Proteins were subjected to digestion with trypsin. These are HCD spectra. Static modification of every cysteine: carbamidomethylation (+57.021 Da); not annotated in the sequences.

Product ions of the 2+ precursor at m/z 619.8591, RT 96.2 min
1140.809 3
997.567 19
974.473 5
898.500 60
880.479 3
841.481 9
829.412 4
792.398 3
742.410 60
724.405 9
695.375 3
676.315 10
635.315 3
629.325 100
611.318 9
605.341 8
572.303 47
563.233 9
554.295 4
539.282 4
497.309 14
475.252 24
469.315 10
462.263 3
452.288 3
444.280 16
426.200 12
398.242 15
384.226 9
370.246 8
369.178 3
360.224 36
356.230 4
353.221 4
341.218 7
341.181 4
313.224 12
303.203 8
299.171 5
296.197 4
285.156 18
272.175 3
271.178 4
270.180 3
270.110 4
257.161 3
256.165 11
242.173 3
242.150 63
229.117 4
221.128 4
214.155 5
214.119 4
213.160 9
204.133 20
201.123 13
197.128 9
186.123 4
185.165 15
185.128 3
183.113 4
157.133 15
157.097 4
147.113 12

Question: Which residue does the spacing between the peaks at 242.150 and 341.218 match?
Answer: The spacing comes out at 99.068. That corresponds to valine (V), residue mass 99.068.

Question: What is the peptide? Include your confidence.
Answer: GAIVGVIGPN(deam)GVGK
Confidence: confident

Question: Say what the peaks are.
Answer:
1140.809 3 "unassigned"
997.567 19 "y11"
974.473 5 "unassigned"
898.500 60 "y10"
880.479 3 "unassigned"
841.481 9 "y9"
829.412 4 "unassigned"
792.398 3 "unassigned"
742.410 60 "y8"
724.405 9 "unassigned"
695.375 3 "unassigned"
676.315 10 "unassigned"
635.315 3 "unassigned"
629.325 100 "y7"
611.318 9 "unassigned"
605.341 8 "unassigned"
572.303 47 "y6"
563.233 9 "unassigned"
554.295 4 "unassigned"
539.282 4 "unassigned"
497.309 14 "b6"
475.252 24 "y5"
469.315 10 "a6"
462.263 3 "unassigned"
452.288 3 "unassigned"
444.280 16 "unassigned"
426.200 12 "PN(deam)GVG internal"
398.242 15 "b5"
384.226 9 "unassigned"
370.246 8 "a5"
369.178 3 "PN(deam)GV internal"
360.224 36 "y4"
356.230 4 "unassigned"
353.221 4 "unassigned"
341.218 7 "b4"
341.181 4 "unassigned"
313.224 12 "a4"
303.203 8 "y3"
299.171 5 "unassigned"
296.197 4 "unassigned"
285.156 18 "unassigned"
272.175 3 "unassigned"
271.178 4 "unassigned"
270.180 3 "IVG internal"
270.110 4 "GPN(deam) internal"
257.161 3 "unassigned"
256.165 11 "VGV internal"
242.173 3 "unassigned"
242.150 63 "b3"
229.117 4 "unassigned"
221.128 4 "unassigned"
214.155 5 "a3"
214.119 4 "GVG internal"
213.160 9 "IV internal"
204.133 20 "y2"
201.123 13 "unassigned"
197.128 9 "unassigned"
186.123 4 "y2-H2O"
185.165 15 "IV-CO internal"
185.128 3 "AI internal"
183.113 4 "unassigned"
157.133 15 "AI-CO internal"
157.097 4 "VG internal"
147.113 12 "y1"

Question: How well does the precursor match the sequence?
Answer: That is an error of +0.5 ppm, since the calculated m/z is 619.8588.